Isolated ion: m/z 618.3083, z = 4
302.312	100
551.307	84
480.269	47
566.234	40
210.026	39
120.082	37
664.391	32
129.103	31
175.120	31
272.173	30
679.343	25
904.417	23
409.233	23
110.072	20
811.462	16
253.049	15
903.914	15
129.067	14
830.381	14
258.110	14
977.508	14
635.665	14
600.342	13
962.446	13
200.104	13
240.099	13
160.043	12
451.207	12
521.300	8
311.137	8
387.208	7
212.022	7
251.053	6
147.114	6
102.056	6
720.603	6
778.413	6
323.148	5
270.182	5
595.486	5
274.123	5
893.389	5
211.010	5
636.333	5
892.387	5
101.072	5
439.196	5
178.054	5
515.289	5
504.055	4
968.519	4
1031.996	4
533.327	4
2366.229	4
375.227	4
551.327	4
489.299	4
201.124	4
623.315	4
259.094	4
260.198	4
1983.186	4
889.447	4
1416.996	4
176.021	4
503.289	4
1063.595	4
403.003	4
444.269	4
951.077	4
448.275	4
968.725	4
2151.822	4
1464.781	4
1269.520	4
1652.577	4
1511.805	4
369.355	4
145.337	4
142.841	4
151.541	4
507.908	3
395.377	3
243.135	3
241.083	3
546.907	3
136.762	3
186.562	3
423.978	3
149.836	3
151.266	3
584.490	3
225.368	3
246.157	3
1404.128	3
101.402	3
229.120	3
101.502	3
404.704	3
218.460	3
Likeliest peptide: AGGHQDPEKNRPNEEFLAAHPR 0.99
Mods: none
Chemical formula: C105H160N36O34
Monoisotopic mass: 2469.1898 Da
Intensity explained: 45%
Bonds covered: 11 of 21
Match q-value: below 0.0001
Source protein: Tubulin-specific chaperone E (TBCE, Q32KS0)
Taxon: Bos taurus
Measured neutral mass: 2469.204 Da
Order not shown by the fragments: A1-G2, G3-H4, P7-E15
Matched peaks:
101.072	a(2)
102.056	immonium E
110.072	immonium H
120.082	immonium F
129.067	b(2)
175.120	y(1)
241.083	internal EE-H2O
259.094	internal EE
272.173	y(2)
323.148	b(4)
409.233	y(3)
451.207	b(5)
480.269	y(4)
551.307	y(5)
566.234	b(6)
635.665	y(16)(3+)
664.391	y(6)
811.462	y(7)
830.381	b(15)(2+)
903.914	b(16)(2+)
904.417	b(16)(2+) M+1

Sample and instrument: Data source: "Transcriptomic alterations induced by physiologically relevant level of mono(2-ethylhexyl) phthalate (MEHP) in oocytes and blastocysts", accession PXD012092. Taxon: Bos taurus. Conditions of this sample: material: in vitro matured oocytes (pool of 200). The proteins were cleaved with trypsin. MS/MS acquired on Q Exactive.